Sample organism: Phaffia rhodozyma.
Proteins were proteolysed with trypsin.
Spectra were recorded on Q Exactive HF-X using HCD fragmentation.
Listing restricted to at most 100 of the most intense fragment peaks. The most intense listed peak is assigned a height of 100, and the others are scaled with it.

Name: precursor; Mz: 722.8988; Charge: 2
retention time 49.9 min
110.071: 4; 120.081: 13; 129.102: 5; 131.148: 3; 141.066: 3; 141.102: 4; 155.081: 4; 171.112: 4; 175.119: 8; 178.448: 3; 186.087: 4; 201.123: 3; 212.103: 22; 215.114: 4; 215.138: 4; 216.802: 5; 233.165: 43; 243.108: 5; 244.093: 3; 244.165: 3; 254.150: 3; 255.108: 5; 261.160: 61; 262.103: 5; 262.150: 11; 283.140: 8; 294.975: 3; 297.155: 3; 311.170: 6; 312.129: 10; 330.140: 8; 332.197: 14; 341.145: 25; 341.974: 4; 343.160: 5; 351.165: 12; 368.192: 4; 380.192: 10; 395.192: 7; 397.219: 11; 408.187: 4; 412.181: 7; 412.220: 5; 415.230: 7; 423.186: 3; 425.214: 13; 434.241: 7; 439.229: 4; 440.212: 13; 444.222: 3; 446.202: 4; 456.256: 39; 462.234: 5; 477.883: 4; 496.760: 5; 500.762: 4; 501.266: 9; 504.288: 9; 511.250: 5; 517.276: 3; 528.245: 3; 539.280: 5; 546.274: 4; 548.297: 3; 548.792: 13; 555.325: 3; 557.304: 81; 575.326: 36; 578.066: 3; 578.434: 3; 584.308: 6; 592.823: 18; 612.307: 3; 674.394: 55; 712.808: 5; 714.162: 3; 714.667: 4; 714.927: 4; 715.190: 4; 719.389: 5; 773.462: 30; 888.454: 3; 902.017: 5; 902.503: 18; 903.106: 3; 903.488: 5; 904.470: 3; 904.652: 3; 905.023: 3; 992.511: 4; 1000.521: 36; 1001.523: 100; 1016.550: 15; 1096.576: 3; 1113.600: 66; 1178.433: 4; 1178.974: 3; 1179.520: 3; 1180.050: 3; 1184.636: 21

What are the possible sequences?
IFAPNEVVAK(+114.04)SR
Confidence: 99%

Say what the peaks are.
[(175.119, "y1+"), (262.150, "y2+"), (504.288, "y3+"), (575.326, "y4+"), (674.394, "y5+"), (773.462, "y6+"), (902.503, "y7+"), (1016.550, "y8+"), (1113.600, "y9+"), (557.304, "y9++"), (1184.636, "y10+"), (592.823, "y10++"), (261.160, "b2+"), (332.197, "b3+"), (1096.576, "y9-NH3+"), (548.297, "y9-H2O++"), (548.792, "y9-NH3++"), (584.308, "y10-NH3++"), (233.165, "a2+"), (171.112, "internal-VA"), (212.103, "internal-PN"), (244.093, "internal-NE"), (283.140, "internal-APN"), (341.145, "internal-PNE"), (343.160, "internal-NEV"), (412.181, "internal-APNE"), (440.212, "internal-PNEV"), (539.280, "internal-PNEVV"), (120.081, "F immonium")]

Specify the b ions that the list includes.
b2 and b3.

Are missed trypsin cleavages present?
Zero missed sites.

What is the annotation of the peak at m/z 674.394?
The peak at m/z 674.394 is the ion y5+, which here means the last 5 residues (VAKSR), charge 1+.

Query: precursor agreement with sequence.
Calculated m/z 722.8990 implies an error of -0.3 ppm.